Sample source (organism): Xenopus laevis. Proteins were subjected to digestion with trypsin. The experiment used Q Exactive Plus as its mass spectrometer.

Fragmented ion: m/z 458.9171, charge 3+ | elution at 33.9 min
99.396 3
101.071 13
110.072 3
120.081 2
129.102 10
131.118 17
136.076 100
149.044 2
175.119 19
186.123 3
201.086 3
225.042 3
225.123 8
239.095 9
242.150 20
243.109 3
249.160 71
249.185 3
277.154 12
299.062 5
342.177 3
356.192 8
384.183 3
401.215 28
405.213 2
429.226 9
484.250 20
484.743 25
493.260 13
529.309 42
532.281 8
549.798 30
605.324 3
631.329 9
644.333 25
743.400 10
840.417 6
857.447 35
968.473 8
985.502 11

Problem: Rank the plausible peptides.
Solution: LYLQNVDKPER
Probability: 99%
Also possible: none in contention

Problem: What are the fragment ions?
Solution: immonium Q (101.071); immonium Y (136.076); y1 (175.119); LQ internal (242.150); QN internal (243.109); a2 (249.160); b2 (277.154); QNV internal (342.177); LQN internal (356.192); y3-NH3 (384.183); y3 (401.215); YLQ internal (405.213); y7++ (429.226); y8-H2O++ (484.250); y8-NH3++ (484.743); y8++ (493.260); y4 (529.309); y9++ (549.798); y10++ (631.329); y5 (644.333); y6 (743.400); y7-NH3 (840.417); y7 (857.447); y8-NH3 (968.473); y8 (985.502)

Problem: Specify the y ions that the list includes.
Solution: y1, y3, y4, y5, y6, y7, y8, y9 and y10.

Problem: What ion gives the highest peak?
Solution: m/z 136.076 is labelled immonium Y, which refers to the immonium ion of tyrosine.

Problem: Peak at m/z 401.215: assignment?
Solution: For m/z 401.215, the assignment is y3: the last 3 residues (PER), charge 1+.